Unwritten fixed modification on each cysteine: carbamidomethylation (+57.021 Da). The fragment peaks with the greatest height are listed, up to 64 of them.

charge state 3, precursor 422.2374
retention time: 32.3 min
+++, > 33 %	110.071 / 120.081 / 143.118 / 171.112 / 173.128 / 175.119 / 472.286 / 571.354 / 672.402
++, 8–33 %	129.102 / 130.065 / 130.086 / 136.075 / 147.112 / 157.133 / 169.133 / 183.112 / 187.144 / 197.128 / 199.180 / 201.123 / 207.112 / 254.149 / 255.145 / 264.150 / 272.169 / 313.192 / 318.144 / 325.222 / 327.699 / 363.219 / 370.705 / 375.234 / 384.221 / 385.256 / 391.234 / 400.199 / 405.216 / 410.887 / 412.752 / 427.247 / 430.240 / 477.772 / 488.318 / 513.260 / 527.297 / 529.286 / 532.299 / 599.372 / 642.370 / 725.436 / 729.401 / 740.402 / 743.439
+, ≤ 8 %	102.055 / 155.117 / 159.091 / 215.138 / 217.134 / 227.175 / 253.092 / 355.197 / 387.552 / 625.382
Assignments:
- y1, 175.119
- y3, 375.234
- y4, 488.318
- y5, 625.382
- y5^2, 313.192
- y6, 740.402
- y6^2, 370.705
- y7^2, 427.247
- y8^2, 477.772
- y10^3, 384.221
- imm H, 110.071
Proposed sequence: NPVTLDHLSLR [0.99]
Modified residues: none; Chemical formula: C55H93N17O17; Theoretical neutral mass: 1263.6935 Da; Precursor mass error: -2.5 ppm; Share of listed intensity explained: 18%; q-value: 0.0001; Neutral mass: 1263.690 Da; Order not shown by the fragments: P2-V3, S9-L10
Probable second peptide in the scan: VATVSLPR [z=2] - b2 171.112, y2 272.169, y3 385.256, y4 472.286, y5 571.354, y6 672.402, y7 743.439

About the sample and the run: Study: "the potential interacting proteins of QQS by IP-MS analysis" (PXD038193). The sample was taken from Arabidopsis thaliana. enzyme=trypsin. Mass spectrometer: LTQ. Fragmentation method: HCD.